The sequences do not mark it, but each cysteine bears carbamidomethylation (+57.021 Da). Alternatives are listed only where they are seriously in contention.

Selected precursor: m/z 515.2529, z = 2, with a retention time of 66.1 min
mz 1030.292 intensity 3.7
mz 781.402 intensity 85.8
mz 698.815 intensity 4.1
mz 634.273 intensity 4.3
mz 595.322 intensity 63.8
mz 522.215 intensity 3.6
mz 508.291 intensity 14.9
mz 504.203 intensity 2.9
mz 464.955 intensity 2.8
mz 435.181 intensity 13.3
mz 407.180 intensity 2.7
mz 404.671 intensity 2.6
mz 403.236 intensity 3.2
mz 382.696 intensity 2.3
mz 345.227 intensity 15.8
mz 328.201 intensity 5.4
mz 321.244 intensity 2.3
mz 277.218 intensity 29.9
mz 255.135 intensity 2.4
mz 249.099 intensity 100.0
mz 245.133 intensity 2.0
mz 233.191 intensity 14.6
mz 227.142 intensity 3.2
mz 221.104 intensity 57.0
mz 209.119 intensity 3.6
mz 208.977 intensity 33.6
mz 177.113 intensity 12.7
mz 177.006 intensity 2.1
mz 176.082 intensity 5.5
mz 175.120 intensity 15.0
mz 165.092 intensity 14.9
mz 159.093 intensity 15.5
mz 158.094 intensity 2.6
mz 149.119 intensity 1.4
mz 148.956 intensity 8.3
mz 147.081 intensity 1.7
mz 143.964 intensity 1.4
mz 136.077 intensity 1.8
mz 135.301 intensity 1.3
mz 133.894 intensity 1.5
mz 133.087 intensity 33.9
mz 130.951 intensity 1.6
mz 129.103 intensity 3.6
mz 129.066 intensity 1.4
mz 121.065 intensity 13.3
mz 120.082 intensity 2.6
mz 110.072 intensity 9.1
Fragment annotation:
175.120  y1
345.227  y3
508.291  y4
595.322  y5
781.402  y6
249.099  b2
435.181  b3
522.215  b4
158.094  y1-NH3
328.201  y3-NH3
382.696  y6-NH3²⁺
504.203  b4-H2O
221.104  a2
407.180  a3
110.072  imm H
136.077  imm Y
159.093  imm W
Proposed sequence: [Gln->pyro-Glu]-QHWSYGLR
How sure: confident
Other candidates: none in contention
Mods: cyclisation to pyroglutamate on the N-terminus; Formula: C48H64N14O12; Calculated mass: 1028.4828 Da; Cleavages seen: 5 of 7; Neutral mass: 1028.491 Da

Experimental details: Origin (species): Homo sapiens. MS/MS fragmentation: HCD.